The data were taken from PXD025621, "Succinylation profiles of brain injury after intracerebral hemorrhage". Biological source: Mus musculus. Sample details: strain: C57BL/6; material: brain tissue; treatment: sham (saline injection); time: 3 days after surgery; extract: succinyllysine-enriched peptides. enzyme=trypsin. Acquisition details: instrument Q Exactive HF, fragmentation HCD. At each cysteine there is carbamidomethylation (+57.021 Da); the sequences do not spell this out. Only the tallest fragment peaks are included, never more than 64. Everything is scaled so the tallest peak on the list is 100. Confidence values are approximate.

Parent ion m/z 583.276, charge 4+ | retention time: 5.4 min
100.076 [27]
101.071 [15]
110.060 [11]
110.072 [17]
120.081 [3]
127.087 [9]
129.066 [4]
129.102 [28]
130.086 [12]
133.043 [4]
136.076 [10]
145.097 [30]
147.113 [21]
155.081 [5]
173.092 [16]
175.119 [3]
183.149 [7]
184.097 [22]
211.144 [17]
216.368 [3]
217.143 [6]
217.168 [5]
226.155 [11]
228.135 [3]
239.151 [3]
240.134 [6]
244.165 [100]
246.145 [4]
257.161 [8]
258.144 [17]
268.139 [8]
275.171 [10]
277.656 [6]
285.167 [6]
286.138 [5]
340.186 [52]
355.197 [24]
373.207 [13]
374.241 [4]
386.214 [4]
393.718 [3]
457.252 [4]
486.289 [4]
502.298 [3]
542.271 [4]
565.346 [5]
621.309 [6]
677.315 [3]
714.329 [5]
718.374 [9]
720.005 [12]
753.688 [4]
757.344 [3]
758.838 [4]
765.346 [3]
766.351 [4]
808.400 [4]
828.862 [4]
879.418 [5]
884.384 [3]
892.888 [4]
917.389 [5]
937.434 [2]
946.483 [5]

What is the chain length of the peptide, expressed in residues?
It contains 19 residues.

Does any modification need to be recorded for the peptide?
Yes. Modification(s): succinylation on K13.

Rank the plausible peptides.
ATQRPPYCDGTHK(+100.02)SEQVQK
Assignment confidence: near certain
Other candidates: -

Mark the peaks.
145.097 (a2), 129.102 (y1-H2O), 147.113 (y1), 258.144 (y2-NH3), 110.072 (imm(H)), 173.092 (b2), 101.071 (imm(Q)), 130.086 (y1-NH3), 720.005 (y17+++), 275.171 (y2), 136.076 (imm(Y)), 718.374 (y6), 257.161 (y2-H2O), 277.656 (b5++), 621.309 (y10++), 946.483 (y7), 155.081 (b2-H2O), 542.271 (y8++), 758.838 (y12++), 753.688 (y18+++), 374.241 (y3), 386.214 (internal TQR), 133.043 (imm(C(cam))), 457.252 (b4), 677.315 (y16+++), 502.298 (y4)